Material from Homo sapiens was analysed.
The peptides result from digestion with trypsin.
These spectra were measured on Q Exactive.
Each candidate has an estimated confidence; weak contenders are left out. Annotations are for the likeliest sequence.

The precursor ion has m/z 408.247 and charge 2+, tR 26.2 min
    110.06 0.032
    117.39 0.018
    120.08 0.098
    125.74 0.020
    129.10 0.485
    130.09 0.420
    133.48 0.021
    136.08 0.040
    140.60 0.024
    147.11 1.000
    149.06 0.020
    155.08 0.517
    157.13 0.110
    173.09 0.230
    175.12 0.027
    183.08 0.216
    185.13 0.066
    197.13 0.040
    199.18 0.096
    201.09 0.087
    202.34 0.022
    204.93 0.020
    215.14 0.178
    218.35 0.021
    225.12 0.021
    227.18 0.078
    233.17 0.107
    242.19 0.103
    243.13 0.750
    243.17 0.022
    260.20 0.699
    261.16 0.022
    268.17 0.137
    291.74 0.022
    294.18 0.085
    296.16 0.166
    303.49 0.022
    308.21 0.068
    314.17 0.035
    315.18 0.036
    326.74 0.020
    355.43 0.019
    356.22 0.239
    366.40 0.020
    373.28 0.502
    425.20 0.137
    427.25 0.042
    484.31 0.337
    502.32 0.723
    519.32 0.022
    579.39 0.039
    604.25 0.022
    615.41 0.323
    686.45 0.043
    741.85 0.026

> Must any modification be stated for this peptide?
None.

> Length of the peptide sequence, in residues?
7 residues long.

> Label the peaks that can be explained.
y1 +K: 147.11
y2 +L: 260.20
y3 +L: 373.28
y4 +E: 502.32
y5 +L: 615.41
y5²⁺: 308.21
y6 +A: 686.45
b2 +EA: 201.09
b3 +L: 314.17
y1-H2O: 129.10
y1-NH3: 130.09
y2-H2O: 242.19
y2-NH3: 243.17
y4-H2O: 484.31
b2-H2O: 183.08
b3-H2O: 296.16
b4-H2O: 425.20
a2: 173.09
AL-CO internal: 157.13
AL internal: 185.13
LL-CO internal: 199.18
LE-CO internal: 215.14
LE-H2O internal: 225.12
LL internal: 227.18
LE internal: 243.13
LEL internal: 356.22
ALEL internal: 427.25

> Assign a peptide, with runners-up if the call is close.
EALELLK
Chance of being right: 0.99
Also possible: none

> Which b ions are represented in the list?
b2 and b3.

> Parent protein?
Beta-enolase (ENO3, P13929), residues 222 to 228 (shared; other genes: 1).